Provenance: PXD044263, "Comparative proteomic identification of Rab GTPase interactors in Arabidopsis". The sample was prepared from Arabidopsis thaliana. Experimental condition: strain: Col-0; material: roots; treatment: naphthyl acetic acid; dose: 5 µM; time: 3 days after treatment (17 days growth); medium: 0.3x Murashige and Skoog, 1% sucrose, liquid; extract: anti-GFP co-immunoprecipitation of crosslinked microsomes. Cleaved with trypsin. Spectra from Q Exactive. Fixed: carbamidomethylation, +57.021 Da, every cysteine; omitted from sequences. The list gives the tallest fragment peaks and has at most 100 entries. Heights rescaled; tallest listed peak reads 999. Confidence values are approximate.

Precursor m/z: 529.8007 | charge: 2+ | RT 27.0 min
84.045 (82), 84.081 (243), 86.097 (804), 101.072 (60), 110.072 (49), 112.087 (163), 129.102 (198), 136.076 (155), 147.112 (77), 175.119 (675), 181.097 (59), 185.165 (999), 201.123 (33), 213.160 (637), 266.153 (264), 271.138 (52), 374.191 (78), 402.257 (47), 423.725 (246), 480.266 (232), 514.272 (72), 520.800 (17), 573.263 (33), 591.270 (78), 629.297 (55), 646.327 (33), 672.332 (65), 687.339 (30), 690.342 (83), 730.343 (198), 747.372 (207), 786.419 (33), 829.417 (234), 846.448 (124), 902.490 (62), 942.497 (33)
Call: VLVTDEARR [near certain, 99%]
PTMs: none; Molecular formula: C44H79N15O15; Calculated mass: 1057.5880 Da; Precursor error: -1.1 ppm; Bonds covered: 7 of 8; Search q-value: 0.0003; Measured neutral mass: 1057.587 Da
Peak identities: 175.119 = y1, 402.257 = y3, 266.153 = y4++, 646.327 = y5, 747.372 = y6, 374.191 = y6++, 846.448 = y7, 423.725 = y7++, 480.266 = y8++, 213.160 = b2, 514.272 = y4-NH3, 629.297 = y5-NH3, 730.343 = y6-NH3, 829.417 = y7-NH3, 942.497 = y8-NH3, 185.165 = a2, 520.800 = precursor-H2O++, 201.123 = VT internal, 84.045 = immonium E-H2O, 86.097 = immonium L/I, 112.087 = immonium R-NH3